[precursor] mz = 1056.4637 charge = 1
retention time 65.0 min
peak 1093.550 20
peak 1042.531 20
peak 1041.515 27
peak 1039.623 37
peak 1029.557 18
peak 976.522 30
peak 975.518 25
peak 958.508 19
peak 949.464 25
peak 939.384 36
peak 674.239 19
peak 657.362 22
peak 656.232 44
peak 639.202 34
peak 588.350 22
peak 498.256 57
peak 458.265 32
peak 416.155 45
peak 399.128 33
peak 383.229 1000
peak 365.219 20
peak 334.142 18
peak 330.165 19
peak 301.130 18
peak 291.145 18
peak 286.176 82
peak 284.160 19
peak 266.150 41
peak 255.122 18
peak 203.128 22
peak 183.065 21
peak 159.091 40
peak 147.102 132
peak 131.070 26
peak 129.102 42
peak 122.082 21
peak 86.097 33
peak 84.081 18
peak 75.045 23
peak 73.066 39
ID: EEWNDPPAV, probability 0.99
Mods: none; Calculated mass: 1055.4560 Da; Intensity explained: 63%; Backbone bonds with an ion: 4 of 8; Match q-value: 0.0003; Protein: Exostosin-2 (EXT2, Q93063); Position in protein: 427-435; Organism: Homo sapiens; Observed mass: 1055.456 Da; Order taken from the database: E1-N4, P7-A8
Assignments:
159.09,imm(W)
266.15,internal-PPA
286.18,y_3
301.13,internal-WN
365.22,y_4-H2O
383.23,y_4
416.16,internal-WND
498.26,y_5
656.23,b_5-H2O
674.24,b_5
939.38,b_8

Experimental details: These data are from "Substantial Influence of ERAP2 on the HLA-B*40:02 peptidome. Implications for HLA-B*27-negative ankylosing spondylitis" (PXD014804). Species: Homo sapiens. Conditions of this sample: strain: HMy2.C1R transfected with HLA-B*40:02; material: B lymphoblastoid cells; extract: HLA class I-bound peptides (W6/32 immunoaffinity, acid elution). No protease digestion was performed before the peptides were measured. The fragmentation method was HCD, and the measurements were made on Q Exactive.